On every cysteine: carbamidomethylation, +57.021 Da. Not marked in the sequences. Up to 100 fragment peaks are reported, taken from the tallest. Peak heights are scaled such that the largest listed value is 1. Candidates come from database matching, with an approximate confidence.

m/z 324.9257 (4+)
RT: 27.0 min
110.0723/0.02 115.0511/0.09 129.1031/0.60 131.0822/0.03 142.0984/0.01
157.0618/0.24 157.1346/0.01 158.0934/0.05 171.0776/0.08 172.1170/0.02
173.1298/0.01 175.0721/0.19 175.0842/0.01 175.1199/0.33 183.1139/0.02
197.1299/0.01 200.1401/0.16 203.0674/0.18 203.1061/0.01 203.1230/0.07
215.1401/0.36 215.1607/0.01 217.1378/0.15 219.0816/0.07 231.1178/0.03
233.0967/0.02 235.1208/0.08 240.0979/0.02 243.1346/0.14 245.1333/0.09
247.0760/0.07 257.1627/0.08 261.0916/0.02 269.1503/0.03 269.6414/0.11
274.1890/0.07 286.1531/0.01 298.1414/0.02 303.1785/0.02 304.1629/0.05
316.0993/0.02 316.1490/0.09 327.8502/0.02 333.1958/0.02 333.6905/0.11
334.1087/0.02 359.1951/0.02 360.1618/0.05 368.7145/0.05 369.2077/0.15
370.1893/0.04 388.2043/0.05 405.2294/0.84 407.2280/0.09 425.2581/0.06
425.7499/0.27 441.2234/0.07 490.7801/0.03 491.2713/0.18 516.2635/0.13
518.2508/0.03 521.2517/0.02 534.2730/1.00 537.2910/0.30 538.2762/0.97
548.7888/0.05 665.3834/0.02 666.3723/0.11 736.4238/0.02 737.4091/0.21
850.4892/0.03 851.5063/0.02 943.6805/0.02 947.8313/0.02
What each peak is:
- 175.1199: y_1 +R
- 304.1629: y_2 +Q[+0.9840]
- 441.2234: y_3 +H
- 538.2762: y_4 +P
- 269.6414: y_4^2
- 666.3723: y_5 +K
- 333.6905: y_5^2
- 737.4091: y_6 +A
- 369.2077: y_6^2
- 850.4892: y_7 +L
- 425.7499: y_7^2
- 491.2713: y_8^2 +M
- 327.8502: y_8^3
- 548.7888: y_9^2 +D
- 316.1490: b_3 +LSD
- 158.0934: y_1-17
- 286.1531: y_2-18
- 521.2517: y_4-17
- 183.1139: b_2-18
- 298.1414: b_3-18
- 173.1298: a_2
- 316.0993: int(SDM-18)
- 334.1087: int(SDM)
- 360.1618: int(DML)
- 110.0723: imm H
Possible peptides:
- LSDMLAKPHQ[+0.9840]R [0.99]
Modified residues: deamidation on Q10
Chemical formula: C55H93N17O17S
Precursor error: +6.2 ppm
Matched intensity: 34%
From protein: Pleckstrin homology domain-containing family G member 5 (PLEKHG5, O94827)
Location: 477-487
Precursor neutral mass: 1295.674 Da

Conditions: Sample from Homo sapiens. The digesting enzyme was trypsin. Ion dissociation was performed by HCD.